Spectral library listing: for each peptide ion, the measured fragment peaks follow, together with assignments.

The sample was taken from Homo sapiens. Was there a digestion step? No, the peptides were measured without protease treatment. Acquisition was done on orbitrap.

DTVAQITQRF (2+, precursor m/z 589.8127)
962.535(14) = y8
962.493(2)
863.474(100) = y7
846.448(8) = y7-NH3
828.435(3)
815.426(34)
792.437(58) = y6
775.411(11) = y6-NH3
774.421(11) = y6-H2O
720.406(2)
718.371(4)
716.406(3)
698.387(4)
664.378(49) = y5
647.351(2) = y5-NH3
628.335(2) = b6
627.356(2)
572.290(2)
551.294(46) = y4
534.264(2) = y4-NH3
517.308(2)
515.248(3) = b5
496.268(1)
459.209(3)
450.246(8) = y3
433.220(2) = y3-NH3
404.222(3)
402.061(6)
399.198(9)
387.188(7) = b4
384.051(2)
369.179(3) = b4-H2O
346.035(4)
322.187(6) = y2
316.151(18) = b3
302.044(2)
299.176(3)
298.140(40) = b3-H2O
285.228(3)
270.144(8)
256.129(2)
243.135(2)
227.102(2)
217.082(24) = b2
215.139(1) = int(IT)
201.124(5) = int(TV)
199.072(16) = b2-H2O
197.128(2) = int(IT-H2O)
189.087(13) = a2
187.144(2) = int(IT-CO)
187.107(2)
183.113(1) = int(TV-H2O)
183.076(2)
175.119(3)
173.128(3) = int(TV-CO)
171.113(5) = int(VA)
144.066(5)
129.102(2)
120.081(17) = immonium F
102.055(1)
101.072(3) = immonium Q
86.097(7) = immonium L/I
84.081(2)
84.044(2) = immonium Q-NH3
Probability correct: 0.99

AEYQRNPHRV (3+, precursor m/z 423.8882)
1251.629(4)
1198.612(42) = y9
1180.591(8) = y9-H2O
1099.543(11)
1081.540(5)
1069.568(100) = y8
1052.541(10) = y8-NH3
1034.527(3)
970.498(24)
845.464(18)
792.424(7)
762.355(2) = b6
636.320(1)
622.337(1) = y5
562.279(2) = int(YQRN)
542.263(1)
529.782(2)
522.284(1)
508.298(6) = y4
477.243(2)
476.750(1)
459.240(2)
453.757(9) = y7^2
445.243(1) = y7-NH3^2
412.217(2)
411.249(3) = y3
409.234(1)
406.253(2)
402.227(1)
394.205(2)
389.728(2) = y6^2
388.528(1)
351.519(1)
292.131(1) = int(YQ)
262.201(2)
262.166(5)
254.654(5) = y4^2
218.792(2)
201.087(8) = b2
198.078(1)
190.133(1)
173.092(17) = a2
155.082(5)
152.071(5)
136.076(10) = immonium Y
135.045(2)
129.103(9)
122.082(3)
120.081(1)
118.051(4)
112.087(3) = immonium R-NH3
112.051(1)
110.072(7) = immonium H
107.050(1)
104.071(1)
102.055(8) = immonium E
Probability correct: 0.99

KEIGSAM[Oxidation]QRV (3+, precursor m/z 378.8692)
1132.624(8)
1069.577(5)
1005.532(12)
987.566(4)
958.510(7)
929.507(8)
892.422(2)
762.392(11)
757.415(7)
725.433(2)
705.355(3)
700.374(3) = y7-CH4SO
687.337(2)
586.319(6) = b6
568.310(2) = b6-H2O
559.321(3)
549.284(9) = y4
515.282(4) = b5
502.757(4)
497.271(2) = b5-H2O
485.284(6) = y4-CH4SO
474.265(2)
468.257(2)
446.721(2)
437.717(2)
437.210(2)
428.252(3) = b4
402.245(14) = y3
385.221(6) = y3-NH3
381.699(2)
373.212(3)
372.864(9) = p-H2O^3
372.531(7)
361.197(2)
351.861(6)
351.531(2)
345.856(2)
318.841(2)
310.859(2)
303.180(2)
287.179(2)
274.188(2) = y2
262.147(3)
240.134(2) = b2-H2O
235.145(3)
218.091(5)
215.139(8)
205.098(5)
197.165(6)
188.071(15)
182.080(3)
159.092(21)
136.076(18)
130.066(6)
129.103(28)
122.082(2)
120.081(2)
110.072(5)
104.071(7)
102.056(2) = immonium E
86.097(19) = immonium L/I
86.036(6)
84.082(100) = immonium K-NH3
84.045(3) = immonium E-H2O
Probability correct: 0.99

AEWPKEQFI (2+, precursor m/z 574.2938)
947.499(12) = y7
929.468(4)
870.410(4)
869.420(8) = b7
816.406(10)
799.378(4)
788.407(7)
761.420(56) = y6
744.394(6) = y6-NH3
676.315(4)
669.338(9)
664.367(6) = y5
652.310(3)
630.327(22) = int(PKEQF)
613.299(3)
602.329(4)
539.268(4)
490.210(3)
483.257(13) = int(PKEQ)
476.220(30)
466.235(6)
412.222(12)
387.169(6) = b3
386.200(5)
380.050(4)
369.177(5)
355.198(4) = int(PKE)
348.194(3)
339.114(8)
330.182(4)
322.144(5)
302.118(11)
279.171(13) = y2
275.112(4)
265.165(7)
261.160(11) = y2-H2O
259.124(4)
258.146(3) = int(KE)
258.109(3) = int(EQ)
233.166(27)
226.156(8) = int(PK)
201.088(19) = b2
199.182(6)
187.108(16)
187.087(7)
177.113(3)
175.108(13)
173.093(25) = a2
159.092(100) = immonium W
157.097(3)
155.082(7)
143.034(9)
136.076(8)
133.044(4)
132.102(24) = y1
132.081(4)
129.103(20)
120.081(72) = immonium F
118.087(7)
102.056(10) = immonium E
89.060(6)
86.098(54) = immonium L/I
84.082(7) = immonium K-NH3
84.046(4) = immonium E-H2O
Probability correct: 0.99